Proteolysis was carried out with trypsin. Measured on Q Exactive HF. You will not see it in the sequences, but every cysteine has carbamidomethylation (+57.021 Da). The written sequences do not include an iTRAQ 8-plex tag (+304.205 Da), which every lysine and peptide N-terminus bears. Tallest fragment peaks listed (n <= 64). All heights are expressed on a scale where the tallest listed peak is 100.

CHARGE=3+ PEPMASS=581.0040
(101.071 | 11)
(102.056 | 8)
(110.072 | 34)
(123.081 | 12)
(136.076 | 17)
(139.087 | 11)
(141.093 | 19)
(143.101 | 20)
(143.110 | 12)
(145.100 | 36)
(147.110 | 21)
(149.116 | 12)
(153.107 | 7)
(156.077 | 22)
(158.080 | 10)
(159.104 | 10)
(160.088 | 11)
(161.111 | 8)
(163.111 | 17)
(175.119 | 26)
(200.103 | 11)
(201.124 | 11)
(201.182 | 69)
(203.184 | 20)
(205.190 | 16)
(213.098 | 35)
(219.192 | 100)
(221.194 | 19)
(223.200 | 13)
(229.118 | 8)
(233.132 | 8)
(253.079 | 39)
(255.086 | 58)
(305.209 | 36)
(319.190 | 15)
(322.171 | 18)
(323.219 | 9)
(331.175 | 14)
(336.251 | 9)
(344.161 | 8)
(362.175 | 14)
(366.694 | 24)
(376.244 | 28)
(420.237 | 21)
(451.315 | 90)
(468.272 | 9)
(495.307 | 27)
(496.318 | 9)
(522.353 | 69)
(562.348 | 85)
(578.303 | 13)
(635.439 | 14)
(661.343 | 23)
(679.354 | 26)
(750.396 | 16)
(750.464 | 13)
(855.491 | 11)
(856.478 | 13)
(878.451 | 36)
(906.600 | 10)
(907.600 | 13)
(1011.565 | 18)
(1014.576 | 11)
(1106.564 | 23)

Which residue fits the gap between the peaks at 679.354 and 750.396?
With a residue mass of 71.037, alanine (A) matches the gap of 71.042.

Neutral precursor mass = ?
1739.990 Da. Working: subtract the proton mass 1.00728 from the m/z, then multiply by 3.

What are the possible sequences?
DGTTAQLDIAK [high]

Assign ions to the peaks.
| m/z | ion |
|---|---|
| 101.07 | imm Q |
| 305.21 | whole tag |
| 420.24 | b1 |
| 451.32 | y1 |
| 522.35 | y2 |
| 578.30 | b3 |
| 635.44 | y3 |
| 661.34 | b4-H2O |
| 679.35 | b4 |
| 750.40 | b5 |
| 750.46 | y4 |
| 878.45 | b6 |
| 1106.56 | b8 |